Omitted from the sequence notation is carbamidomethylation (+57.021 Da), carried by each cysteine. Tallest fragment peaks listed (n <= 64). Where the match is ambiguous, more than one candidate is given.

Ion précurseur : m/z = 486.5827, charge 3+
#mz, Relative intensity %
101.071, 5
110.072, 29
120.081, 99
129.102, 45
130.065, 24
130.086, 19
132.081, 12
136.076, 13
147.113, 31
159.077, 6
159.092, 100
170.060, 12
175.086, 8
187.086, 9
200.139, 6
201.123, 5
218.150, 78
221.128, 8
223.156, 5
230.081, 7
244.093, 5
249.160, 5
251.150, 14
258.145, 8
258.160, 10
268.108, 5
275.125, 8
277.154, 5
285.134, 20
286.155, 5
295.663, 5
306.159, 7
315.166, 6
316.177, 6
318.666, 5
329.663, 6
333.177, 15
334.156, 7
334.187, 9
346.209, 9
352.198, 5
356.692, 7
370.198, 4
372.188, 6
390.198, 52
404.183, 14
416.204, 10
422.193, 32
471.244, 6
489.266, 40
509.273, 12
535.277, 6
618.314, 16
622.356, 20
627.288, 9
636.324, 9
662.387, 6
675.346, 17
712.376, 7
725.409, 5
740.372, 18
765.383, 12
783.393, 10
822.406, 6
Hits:
1) FHHLTFWVGN[+0.9840]AK (confidence 99%)
Elemental formula: C71H96N18O16
Theoretical neutral mass: 1456.7252 Da
Source protein: 4-hydroxyphenylpyruvate dioxygenase (hpda, A0A8C4GVK9)
Taxon: Dicentrarchus labrax
Neutral mass: 1456.726 Da
Stretches of unproven order: F1-H2
Labelled peaks:
mz,ion
147.11,y1
218.15,y2
333.18,y3
390.20,y4
489.27,y5
675.35,y6
822.41,y7
285.13,b2
422.19,b3
535.28,b4
636.32,b5
318.67,b5 2+
783.39,b6
129.10,y1-H2O
130.09,y1-NH3
200.14,y2-H2O
201.12,y2-NH3
315.17,y3-H2O
372.19,y4-H2O
187.09,y4-NH3 2+
329.66,y6-NH3 2+
404.18,b3-H2O
618.31,b5-H2O
765.38,b6-H2O
223.16,internal HL-CO
244.09,internal GN[+0.9840]A
251.15,internal HL
258.16,internal WV-CO
275.13,internal HH
286.16,internal WV
306.16,internal FW-CO
334.16,internal FW
334.19,internal HLT-H2O
352.20,internal HLT
110.07,imm. H
120.08,imm. F
159.09,imm. W

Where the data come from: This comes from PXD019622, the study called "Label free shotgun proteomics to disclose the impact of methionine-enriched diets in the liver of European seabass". Species: Dicentrarchus labrax. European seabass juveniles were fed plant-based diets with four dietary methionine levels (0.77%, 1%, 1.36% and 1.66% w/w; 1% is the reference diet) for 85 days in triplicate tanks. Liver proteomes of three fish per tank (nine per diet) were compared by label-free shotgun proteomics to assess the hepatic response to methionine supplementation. Sample details: material: liver; time: 85 days of feeding. Proteins were cut into peptides with trypsin. Instrument used: Q Exactive.